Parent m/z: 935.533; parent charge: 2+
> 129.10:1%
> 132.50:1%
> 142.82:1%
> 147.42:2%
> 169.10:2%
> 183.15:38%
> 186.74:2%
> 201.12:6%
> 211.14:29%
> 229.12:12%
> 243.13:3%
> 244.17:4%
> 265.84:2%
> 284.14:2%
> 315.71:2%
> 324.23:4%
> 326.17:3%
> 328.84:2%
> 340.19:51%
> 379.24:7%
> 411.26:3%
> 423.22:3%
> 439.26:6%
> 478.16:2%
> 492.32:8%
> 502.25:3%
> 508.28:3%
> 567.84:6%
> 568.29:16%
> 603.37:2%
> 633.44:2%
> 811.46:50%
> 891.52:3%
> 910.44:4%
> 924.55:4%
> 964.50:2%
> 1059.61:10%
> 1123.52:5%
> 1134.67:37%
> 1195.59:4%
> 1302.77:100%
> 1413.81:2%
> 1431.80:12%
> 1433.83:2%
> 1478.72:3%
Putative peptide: VEPIEPAPLLPVIEEPK - almost certain
Modified residues: none
Elemental formula: C88H144N18O26
Calculated monoisotopic mass: 1869.0499 Da
Explained intensity: 91%
Backbone bonds with an ion: 10 of 16
Organism: Trichoplusia ni
Neutral mass: 1869.051 Da
Ions assigned: y12 (1302.77), internal EPI (340.19), y7 (811.46), internal PI-CO (183.15), y10 (1134.67), internal PI (211.14), b5 (568.29), y13 (1431.80), b2 (229.12), b10 (1059.61), internal PAPLL (492.32), internal PAPL (379.24), a2 (201.12), y10(2+) (567.84), b4 (439.26), y8 (924.55), internal PLL (324.23), y2 (244.17), a4 (411.26), internal IE (243.13), b3 (326.17), y4 (502.25), internal PIEPA (508.28), y13-H2O (1413.81), internal PA (169.10), y11(2+) (603.37), y1-H2O (129.10)

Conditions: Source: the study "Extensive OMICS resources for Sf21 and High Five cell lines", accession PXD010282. The study covers Spodoptera frugiperda and Trichoplusia ni. The sample: strain: High Five; material: cells; extract: tryptic peptides, high pH reversed-phase prefractionated; method: MaxQuant Andromeda peak list, HCD FTMS. Proteins were subjected to digestion with trypsin. Note that fragments of known charge are reported as if singly charged.